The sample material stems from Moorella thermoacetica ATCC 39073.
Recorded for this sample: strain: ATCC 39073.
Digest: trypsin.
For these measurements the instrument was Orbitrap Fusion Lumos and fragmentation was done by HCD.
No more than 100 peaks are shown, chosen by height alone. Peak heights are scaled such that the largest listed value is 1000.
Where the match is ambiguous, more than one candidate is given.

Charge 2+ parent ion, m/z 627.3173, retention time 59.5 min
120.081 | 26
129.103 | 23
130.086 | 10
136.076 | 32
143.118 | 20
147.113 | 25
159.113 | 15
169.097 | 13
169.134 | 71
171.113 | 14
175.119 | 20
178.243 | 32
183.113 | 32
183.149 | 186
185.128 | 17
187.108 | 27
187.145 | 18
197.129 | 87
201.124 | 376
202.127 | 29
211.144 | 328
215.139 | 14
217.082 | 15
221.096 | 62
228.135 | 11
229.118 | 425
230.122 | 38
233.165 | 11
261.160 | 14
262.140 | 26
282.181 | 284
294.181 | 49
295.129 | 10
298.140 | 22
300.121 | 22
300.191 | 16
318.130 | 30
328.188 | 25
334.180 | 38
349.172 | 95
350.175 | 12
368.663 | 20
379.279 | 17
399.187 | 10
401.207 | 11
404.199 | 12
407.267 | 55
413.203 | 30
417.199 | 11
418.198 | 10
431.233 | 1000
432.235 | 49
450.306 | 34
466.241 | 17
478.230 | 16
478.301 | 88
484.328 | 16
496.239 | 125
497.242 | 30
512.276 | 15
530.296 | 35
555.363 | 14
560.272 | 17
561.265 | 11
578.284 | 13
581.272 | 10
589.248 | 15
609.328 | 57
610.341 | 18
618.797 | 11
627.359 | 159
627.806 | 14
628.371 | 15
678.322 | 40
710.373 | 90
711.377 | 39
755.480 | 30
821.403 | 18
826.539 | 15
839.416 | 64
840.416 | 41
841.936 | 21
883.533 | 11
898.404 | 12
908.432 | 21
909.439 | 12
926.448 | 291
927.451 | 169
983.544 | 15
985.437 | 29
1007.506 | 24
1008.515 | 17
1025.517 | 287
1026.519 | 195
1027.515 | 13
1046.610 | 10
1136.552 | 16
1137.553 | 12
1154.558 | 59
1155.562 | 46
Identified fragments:
| m/z | ion |
|---|---|
| 120.081 | Imm-F |
| 129.103 | y1-H2O |
| 130.086 | y1-NH3 |
| 147.113 | y1 |
| 201.124 | a2 |
| 202.127 | a2 13C |
| 229.118 | b2 |
| 230.122 | b2 13C |
| 262.140 | y2 |
| 300.121 | SET-H2O internal |
| 300.191 | a3 |
| 318.130 | SET internal |
| 328.188 | b3 |
| 349.172 | y3 |
| 350.175 | y3 13C |
| 417.199 | VSET internal |
| 478.230 | y4-H2O |
| 496.239 | y4 |
| 497.242 | y4 13C |
| 609.328 | y5 |
| 710.373 | y6 |
| 711.377 | y6 13C |
| 821.403 | y7-H2O |
| 839.416 | y7 |
| 840.416 | y7 13C |
| 908.432 | y8-H2O |
| 909.439 | y8-H2O 13C |
| 926.448 | y8 |
| 927.451 | y8 13C |
| 1007.506 | y9-H2O |
| 1008.515 | y9-H2O 13C |
| 1025.517 | y9 |
| 1026.519 | y9 13C |
| 1027.515 | y9 13C2 |
| 1136.552 | y10-H2O |
| 1137.553 | y10-H2O 13C |
| 1154.558 | y10 |
| 1155.562 | y10 13C |
Call: VEVSETLFSDK [very high, 99%]
Chemical formula: C55H88N12O21 | Share of listed intensity explained: 46% | Bonds covered: 10 of 10 | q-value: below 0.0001 | From protein: Phenylacetate-coenzyme A ligase (Moth_0513, Q2RL46) | Protein positions: 373-383 | Order not fixed by the main ion series: none
Probably co-isolated: GHQEHFVYQSLAPLVR (3+, m/z 627.66): y1 175.119, y4 484.328, y5 555.363, b5 589.248, y7 755.480, y8 883.533